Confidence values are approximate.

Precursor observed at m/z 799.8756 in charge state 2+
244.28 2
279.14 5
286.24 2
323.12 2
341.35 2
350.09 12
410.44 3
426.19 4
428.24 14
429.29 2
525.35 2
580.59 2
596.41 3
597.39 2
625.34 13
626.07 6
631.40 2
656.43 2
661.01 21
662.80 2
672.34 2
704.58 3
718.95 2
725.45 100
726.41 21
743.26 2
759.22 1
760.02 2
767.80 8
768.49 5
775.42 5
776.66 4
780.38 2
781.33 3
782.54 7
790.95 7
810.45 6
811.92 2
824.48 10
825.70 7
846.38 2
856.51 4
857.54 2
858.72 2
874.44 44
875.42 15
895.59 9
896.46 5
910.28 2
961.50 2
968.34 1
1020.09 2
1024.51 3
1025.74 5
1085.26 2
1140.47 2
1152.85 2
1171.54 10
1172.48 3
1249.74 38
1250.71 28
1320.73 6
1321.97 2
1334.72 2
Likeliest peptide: M[Oxidation]MAPQEAVPAEPSPK [90%]; MM[Oxidation]APQEAVPAEPSPK [5%]
Modified residues: oxidation on M1
Molecular formula: C68H111N17O23S2
Monoisotopic mass: 1597.7480 Da
Explained intensity: 76%
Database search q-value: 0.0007
Source protein: Zinc finger protein 574 (ZNF574, Q6ZN55)
Position in protein: 101-115
Protein's organism: Homo sapiens
Order taken from the database: M1-M2, P4-E6, P9-E11, P12-K15
Fragment annotation, assuming the first: y4 (428.24); y7 +PAE (725.45); y8 +V (824.48); y9 +A (895.59); y12 +PQE (1249.74); y12++ (625.34); y13 +A (1320.73); y13++ (661.01); b2 +M[Oxidation]M (279.14); b3 +A (350.09); b7 (775.42); b8 +V (874.44); b11 +PAE (1171.54); y4-H2O (410.44); b8-H2O (856.51); a8 (846.38); prec-H2O++ (790.95); y7 isotope (726.41); b8 isotope (875.42); y9 isotope (896.46); b11 isotope (1172.48); y12 isotope (1250.71)

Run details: The analysed material came from Homo sapiens. enzyme=trypsin. Recorded with CID fragmentation (instrument: LTQ Orbitrap Velos). Fragments were measured at unit resolution, so match them within 0.5 m/z.